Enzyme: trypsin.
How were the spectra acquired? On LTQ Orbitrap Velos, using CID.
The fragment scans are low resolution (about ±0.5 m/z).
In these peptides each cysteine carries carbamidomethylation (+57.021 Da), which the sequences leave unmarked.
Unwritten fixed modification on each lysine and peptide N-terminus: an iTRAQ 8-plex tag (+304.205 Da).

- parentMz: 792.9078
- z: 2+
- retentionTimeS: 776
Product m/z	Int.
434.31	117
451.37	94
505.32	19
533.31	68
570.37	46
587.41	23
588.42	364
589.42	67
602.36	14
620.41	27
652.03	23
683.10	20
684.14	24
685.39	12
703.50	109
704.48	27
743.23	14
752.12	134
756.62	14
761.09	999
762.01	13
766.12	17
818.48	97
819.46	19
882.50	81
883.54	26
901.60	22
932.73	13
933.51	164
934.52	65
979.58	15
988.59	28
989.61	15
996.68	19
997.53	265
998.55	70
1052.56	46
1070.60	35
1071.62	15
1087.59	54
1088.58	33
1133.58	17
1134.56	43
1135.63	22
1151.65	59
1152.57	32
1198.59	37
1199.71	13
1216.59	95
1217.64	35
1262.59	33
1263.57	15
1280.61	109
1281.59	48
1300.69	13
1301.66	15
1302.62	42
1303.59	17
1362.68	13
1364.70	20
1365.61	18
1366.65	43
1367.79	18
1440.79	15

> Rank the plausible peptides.
EVSM(ox)DDHK
Match probability: 0.99

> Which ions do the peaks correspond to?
[(434.31, "b1"), (451.37, "y1"), (533.31, "b2"), (570.37, "y2-H2O"), (588.42, "y2"), (589.42, "y2 iso1"), (620.41, "b3"), (703.50, "y3"), (704.48, "y3 iso1"), (818.48, "y4"), (819.46, "y4 iso1"), (882.50, "b5"), (883.54, "b5 iso1"), (997.53, "b6"), (998.55, "b6 iso1"), (1052.56, "y6"), (1151.65, "y7"), (1152.57, "y7 iso1")]

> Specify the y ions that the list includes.
y1, y2, y3, y4, y6 and y7.

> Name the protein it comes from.
Sodium/potassium-transporting ATPase subunit alpha-1 (Atp1a1, P06685, Rattus norvegicus), residues 38 to 45.